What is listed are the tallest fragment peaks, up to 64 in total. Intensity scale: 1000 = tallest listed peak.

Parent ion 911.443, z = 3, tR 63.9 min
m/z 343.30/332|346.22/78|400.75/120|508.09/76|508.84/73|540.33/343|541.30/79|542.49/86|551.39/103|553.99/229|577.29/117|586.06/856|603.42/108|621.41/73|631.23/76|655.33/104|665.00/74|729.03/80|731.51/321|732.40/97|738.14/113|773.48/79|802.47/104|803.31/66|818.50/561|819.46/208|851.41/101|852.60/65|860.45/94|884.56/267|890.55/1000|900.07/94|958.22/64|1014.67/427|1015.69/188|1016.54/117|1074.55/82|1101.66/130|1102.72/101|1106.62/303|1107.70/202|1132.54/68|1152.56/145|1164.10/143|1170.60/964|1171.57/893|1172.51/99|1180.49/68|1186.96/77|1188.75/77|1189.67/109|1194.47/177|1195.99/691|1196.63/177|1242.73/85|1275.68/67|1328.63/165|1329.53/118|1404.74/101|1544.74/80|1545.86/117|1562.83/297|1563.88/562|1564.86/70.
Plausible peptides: {"[+229.1629]-IPYQSPVSSSESAPGTIM[+15.9949]N[+0.9840]GHGGGR": 0.95}
Chemical formula: C112[13C]4H183N32[15N]O41S
Theoretical neutral mass: 2731.3074 Da
Intensity explained: 63%
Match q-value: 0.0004
Organism: Homo sapiens
Order not fixed by the main ion series: P2-Y3, P6-V7, P14-G15, T16-I17, G20-H21, G22-R25
Assignments:
| m/z | ion |
|---|---|
| 343.30 | b1 |
| 346.22 | y4 |
| 540.33 | y6 |
| 541.30 | y6 13C |
| 551.39 | b8²⁺ |
| 586.06 | y12²⁺ |
| 603.42 | b3 |
| 621.41 | y13²⁺ |
| 655.33 | y7 |
| 665.00 | y14²⁺ |
| 731.51 | b4 |
| 732.40 | b4 13C |
| 802.47 | y8 |
| 803.31 | y8 13C |
| 818.50 | b5 |
| 819.46 | b5 13C |
| 958.22 | y20²⁺ |
| 1014.67 | b7 |
| 1015.69 | b7 13C |
| 1016.54 | y10 |
| 1101.66 | b8 |
| 1102.72 | b8 13C |
| 1152.56 | y12-H2O |
| 1170.60 | y12 |
| 1171.57 | y12 13C |
| 1188.75 | b9 |
| 1194.47 | b21²⁺ |
| 1195.99 | y24²⁺ |
| 1275.68 | b10 |
| 1328.63 | y14 |
| 1329.53 | y14 13C |
| 1404.74 | b11 |
| 1544.74 | y16 |
| 1562.83 | b13 |

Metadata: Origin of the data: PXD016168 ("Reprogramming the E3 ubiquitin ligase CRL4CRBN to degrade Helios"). The sample was sourced from Homo sapiens. Conditions of this sample: run type: fraction series; strain: Jurkat; material: cells; health: T-cell acute lymphoblastic leukemia cell line; time: 4 hours; tmt channels: vehicle (DMSO) x3, ALV1 1 µM, ALV2 1 µM; fraction: 22. Digest: trypsin. Spectra were recorded on Orbitrap Fusion Lumos using CID fragmentation. Fragments were measured at unit resolution, so match them within 0.5 m/z.